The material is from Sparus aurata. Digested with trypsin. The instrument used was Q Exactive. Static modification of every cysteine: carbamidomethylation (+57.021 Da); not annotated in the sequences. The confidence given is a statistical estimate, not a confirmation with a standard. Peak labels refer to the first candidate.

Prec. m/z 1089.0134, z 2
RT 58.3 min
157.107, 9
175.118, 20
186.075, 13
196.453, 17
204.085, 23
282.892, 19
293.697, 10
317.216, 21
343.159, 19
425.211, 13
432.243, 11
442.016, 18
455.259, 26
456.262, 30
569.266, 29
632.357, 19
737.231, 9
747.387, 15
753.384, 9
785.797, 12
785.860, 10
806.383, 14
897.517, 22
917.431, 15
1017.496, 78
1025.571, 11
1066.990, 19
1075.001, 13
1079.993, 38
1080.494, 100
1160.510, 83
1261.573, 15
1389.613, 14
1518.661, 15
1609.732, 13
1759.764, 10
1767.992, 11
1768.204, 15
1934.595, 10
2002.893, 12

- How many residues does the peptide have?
  Residue count: 19.

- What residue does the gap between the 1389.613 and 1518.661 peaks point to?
  Gap 129.048: glutamate (E), residue mass 129.043.

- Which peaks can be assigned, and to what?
  175.12 y1 +R, 425.21 y3 +YS, 569.27 y5 +GS, 753.38 y7 +AI, 1017.50 y9 +TY, 1389.61 y12 +EQD, 1518.66 y13 +E, 917.43 b8, 1160.51 b10 +QD, 1261.57 b11 +T, 2002.89 b18, 157.11 y1-H2O, 1079.99 p-H2O++, 1080.49 p-NH3++

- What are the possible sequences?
  NSSITREEQDTYAIGSYSR (99%)

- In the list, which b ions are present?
  b8, b10, b11 and b18.

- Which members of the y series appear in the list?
  y1, y3, y5, y7, y9, y12 and y13.